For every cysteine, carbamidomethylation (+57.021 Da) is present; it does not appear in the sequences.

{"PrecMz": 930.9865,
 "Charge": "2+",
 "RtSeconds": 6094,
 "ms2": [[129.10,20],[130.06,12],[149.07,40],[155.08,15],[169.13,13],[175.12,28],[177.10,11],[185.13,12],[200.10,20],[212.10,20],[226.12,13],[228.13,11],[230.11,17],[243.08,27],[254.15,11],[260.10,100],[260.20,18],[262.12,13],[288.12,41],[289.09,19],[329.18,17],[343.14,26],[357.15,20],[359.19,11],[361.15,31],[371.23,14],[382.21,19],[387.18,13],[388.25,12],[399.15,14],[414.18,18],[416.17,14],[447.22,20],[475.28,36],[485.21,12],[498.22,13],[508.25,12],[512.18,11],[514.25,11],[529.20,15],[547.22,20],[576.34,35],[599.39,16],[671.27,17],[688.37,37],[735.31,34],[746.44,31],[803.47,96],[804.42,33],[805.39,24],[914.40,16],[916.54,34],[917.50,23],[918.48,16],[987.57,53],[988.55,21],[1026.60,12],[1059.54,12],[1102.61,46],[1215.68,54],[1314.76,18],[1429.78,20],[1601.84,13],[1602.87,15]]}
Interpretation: MQTADVLDAIGGLTSQLK
Certainty: 99%
Calculated mass: 1859.9663 Da; Explained intensity: 59%; Backbone bonds with an ion: 14 of 17; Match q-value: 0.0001; Source protein: Uncharacterized protein (NITMOv2_0303, A0A0K2G6Z0)
Peak labels:
ion	m/z
y2	260.20
y3	388.25
y4	475.28
y5	576.34
y7	746.44
y8	803.47
y9	916.54
y10	987.57
y11	1102.61
y12	1215.68
y13	1314.76
y14	1429.78
y16	1601.84
b2	260.10
b3	361.15
b5	547.22
y1-H2O	129.10
y3-NH3	371.23
b2-NH3	243.08
b3-H2O	343.14
b4-H2O	414.18
b5-H2O	529.20
internal-AI	185.13
internal-QT-H2O	212.10
internal-IGG	228.13
internal-QT	230.11
internal-TAD	288.12
internal-SQL	329.18
internal-GLTS	359.19
internal-TADV	387.18

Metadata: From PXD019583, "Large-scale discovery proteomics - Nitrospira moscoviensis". Sample origin: Nitrospira moscoviensis. Recorded for this sample: run type: fraction series; strain: M-1; genome: NZ_CP011801.1; material: cells; medium: NOB mineral salts medium with nitrite; setting: membrane bioreactor, steady state; extract: soluble protein fraction, high pH reversed-phase fractionated; fraction: high pH fraction 7. Digestion of the proteins employed trypsin. Tandem mass spectra were obtained on Q Exactive.